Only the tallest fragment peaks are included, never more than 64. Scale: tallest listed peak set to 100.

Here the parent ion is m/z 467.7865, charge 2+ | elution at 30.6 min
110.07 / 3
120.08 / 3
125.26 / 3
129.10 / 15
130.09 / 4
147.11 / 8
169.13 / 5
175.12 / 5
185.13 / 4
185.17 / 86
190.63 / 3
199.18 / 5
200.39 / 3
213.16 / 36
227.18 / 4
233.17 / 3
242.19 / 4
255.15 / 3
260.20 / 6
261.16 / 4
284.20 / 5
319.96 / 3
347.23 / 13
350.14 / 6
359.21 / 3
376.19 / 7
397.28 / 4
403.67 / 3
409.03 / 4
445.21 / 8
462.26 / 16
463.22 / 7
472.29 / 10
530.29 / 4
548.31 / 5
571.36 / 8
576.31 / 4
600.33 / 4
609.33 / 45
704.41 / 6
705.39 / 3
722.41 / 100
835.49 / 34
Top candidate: VLLFDSLK 99%
Formula: C45H75N9O12; Theoretical neutral mass: 933.5535 Da; Precursor mass error: +5.3 ppm; Bond coverage: 7 of 7; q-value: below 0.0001; Measured neutral mass: 933.558 Da; Stretches of unproven order: none
Matched peaks: 722.41 is y6; 185.17 is a2; 609.33 is y5; 213.16 is b2; 835.49 is y7; 462.26 is y4; 129.10 is y1-18; 347.23 is y3; 147.11 is y1; 376.19 is LFD internal; 463.22 is LFDS internal; 704.41 is y6-18; 260.20 is y2; 350.14 is FDS internal; 199.18 is LL-28 internal; 130.09 is y1-17; 261.16 is LF internal; 227.18 is LL internal; 242.19 is y2-18; 233.17 is LF-28 internal; 705.39 is y6-17; 120.08 is imm F

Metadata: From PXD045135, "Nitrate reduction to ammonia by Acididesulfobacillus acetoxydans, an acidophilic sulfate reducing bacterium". The sample was sourced from Acididesulfobacillus acetoxydans. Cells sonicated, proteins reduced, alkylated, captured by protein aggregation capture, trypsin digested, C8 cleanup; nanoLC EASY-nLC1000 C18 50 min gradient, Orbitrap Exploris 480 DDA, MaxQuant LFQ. Digestion of the proteins employed trypsin. Measured on Orbitrap Exploris 480 (HCD).